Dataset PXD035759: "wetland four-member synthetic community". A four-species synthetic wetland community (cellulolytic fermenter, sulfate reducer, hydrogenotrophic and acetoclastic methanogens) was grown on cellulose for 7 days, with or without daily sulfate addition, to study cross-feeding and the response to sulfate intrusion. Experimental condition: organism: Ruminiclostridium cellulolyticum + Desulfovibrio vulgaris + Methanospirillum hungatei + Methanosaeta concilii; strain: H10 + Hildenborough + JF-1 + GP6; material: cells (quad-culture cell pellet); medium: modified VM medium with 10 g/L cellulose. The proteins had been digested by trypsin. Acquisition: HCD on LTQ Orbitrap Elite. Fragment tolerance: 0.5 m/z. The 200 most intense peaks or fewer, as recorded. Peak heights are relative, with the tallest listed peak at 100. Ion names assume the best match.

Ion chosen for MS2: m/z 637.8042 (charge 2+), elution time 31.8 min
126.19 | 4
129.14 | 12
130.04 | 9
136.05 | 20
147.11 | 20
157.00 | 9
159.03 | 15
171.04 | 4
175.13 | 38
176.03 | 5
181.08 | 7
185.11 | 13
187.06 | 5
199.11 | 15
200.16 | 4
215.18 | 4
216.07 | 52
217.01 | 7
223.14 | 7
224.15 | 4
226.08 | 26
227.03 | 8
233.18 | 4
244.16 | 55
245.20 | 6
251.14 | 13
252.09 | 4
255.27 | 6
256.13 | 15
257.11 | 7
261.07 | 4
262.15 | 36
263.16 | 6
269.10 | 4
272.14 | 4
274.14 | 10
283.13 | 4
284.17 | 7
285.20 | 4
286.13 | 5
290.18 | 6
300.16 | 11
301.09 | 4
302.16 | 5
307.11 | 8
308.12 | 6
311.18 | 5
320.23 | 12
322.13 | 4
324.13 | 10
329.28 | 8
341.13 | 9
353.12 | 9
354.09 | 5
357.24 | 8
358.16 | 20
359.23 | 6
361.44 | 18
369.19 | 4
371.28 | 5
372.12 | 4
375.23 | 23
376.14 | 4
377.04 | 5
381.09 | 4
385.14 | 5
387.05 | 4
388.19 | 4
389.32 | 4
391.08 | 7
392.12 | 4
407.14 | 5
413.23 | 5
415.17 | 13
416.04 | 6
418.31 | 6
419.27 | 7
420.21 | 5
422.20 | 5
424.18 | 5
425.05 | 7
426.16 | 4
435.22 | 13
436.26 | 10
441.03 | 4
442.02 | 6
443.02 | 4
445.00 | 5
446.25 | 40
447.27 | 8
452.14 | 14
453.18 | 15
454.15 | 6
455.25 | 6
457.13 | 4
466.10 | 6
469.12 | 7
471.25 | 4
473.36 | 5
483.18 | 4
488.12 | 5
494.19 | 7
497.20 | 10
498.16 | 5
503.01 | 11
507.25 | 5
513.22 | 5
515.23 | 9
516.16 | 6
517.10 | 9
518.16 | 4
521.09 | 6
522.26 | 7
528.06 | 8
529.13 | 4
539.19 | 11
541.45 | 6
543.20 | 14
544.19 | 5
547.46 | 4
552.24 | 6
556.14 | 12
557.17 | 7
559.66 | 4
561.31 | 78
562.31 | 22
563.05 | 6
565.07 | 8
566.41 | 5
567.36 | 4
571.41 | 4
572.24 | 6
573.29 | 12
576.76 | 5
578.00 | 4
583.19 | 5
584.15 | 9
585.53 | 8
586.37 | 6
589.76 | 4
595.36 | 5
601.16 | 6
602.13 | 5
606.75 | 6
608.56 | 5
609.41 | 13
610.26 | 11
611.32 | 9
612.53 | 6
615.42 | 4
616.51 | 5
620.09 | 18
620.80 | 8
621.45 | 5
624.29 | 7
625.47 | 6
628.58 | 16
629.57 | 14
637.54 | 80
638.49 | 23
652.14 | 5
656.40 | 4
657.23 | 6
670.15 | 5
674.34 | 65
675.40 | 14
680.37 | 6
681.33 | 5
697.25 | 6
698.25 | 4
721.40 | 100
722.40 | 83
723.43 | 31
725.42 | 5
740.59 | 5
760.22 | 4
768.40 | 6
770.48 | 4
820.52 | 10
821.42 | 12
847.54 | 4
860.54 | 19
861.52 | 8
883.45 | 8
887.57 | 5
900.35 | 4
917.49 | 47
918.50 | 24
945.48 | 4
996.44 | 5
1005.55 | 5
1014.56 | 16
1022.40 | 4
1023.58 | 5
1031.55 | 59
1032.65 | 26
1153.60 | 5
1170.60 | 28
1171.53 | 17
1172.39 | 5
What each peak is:
  147.11 y1
  262.15 y2
  375.23 y3
  446.25 y4
  561.31 y5
  674.34 y6
  860.54 y7
  917.49 y8
  1031.55 y9
  244.16 b2
  358.16 b3
  415.17 b4
  601.16 b5
  129.14 y1-H2O
  357.24 y3-H2O
  656.40 y6-H2O
  226.08 b2-H2O
  341.13 b3-NH3
  584.15 b5-NH3
  883.45 b8-NH3
  996.44 b9-NH3
  216.07 a2
  573.29 a5
  159.03 W immonium
  359.23 b3 isotope
  376.14 y3 isotope
  447.27 y4 isotope
  562.31 y5 isotope
  675.40 y6 isotope
  861.52 y7 isotope
  918.50 y8 isotope
  1032.65 y9 isotope
Top candidate: NENGWLDAIDK [99%]
Mods: none | Bond coverage: 9 of 10 | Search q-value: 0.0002 | Protein: Extracellular solute-binding protein family 1 (Ccel_2997, B8I8V9) | Location: 399-409 | Organism: Ruminiclostridium cellulolyticum